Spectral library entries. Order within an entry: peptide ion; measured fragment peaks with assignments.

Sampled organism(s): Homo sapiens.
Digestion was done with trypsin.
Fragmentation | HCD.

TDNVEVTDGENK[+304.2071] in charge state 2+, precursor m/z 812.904
171.076:143
175.119:234
186.123:375 <int. NV-CO>
189.087:286 <a2>
201.123:199 <int. VT>
214.118:208 <int. NV>
217.082:879 <b2>
227.842:229
229.118:156 <int. VE>
230.077:249 <int. DN>
230.170:154
284.124:120
305.213:535 <tag ion>
313.113:161 <b3-H2O>
323.224:650
331.124:1000 <b3>
343.160:170 <int. NVE>
367.161:128
385.171:173
388.287:214
397.135:164
402.197:325 <a4>
430.192:391 <b4>
451.319:384 <y1>
542.205:115 <b5-NH3>
545.322:132
559.235:220 <b5>
565.361:504 <y2>
605.091:318
694.404:129 <y3>
751.425:650 <y4>
764.383:413
866.452:464 <y5>
967.499:806 <y6>
968.502:912 <y6 M+1>
1066.566:316 <y7>
1067.569:425
1178.600:154
1195.611:163 <y8>
1196.614:393
Probability: 99%